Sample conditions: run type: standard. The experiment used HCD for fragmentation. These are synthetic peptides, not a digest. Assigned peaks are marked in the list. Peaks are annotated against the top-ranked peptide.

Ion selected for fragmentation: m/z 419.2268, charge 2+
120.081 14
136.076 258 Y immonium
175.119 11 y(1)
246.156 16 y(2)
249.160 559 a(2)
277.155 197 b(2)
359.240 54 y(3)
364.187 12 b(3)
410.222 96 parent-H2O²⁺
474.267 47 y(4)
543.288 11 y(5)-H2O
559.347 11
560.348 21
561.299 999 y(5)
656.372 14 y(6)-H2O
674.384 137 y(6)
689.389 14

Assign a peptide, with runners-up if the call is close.
YLSDLAR, probability 99%

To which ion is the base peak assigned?
m/z 561.299, ion y(5), the last 5 residues (SDLAR), charge 1+.

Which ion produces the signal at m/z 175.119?
It is y(1) at m/z 175.119: the last residue (R), charge 1+.

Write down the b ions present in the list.
b2 and b3.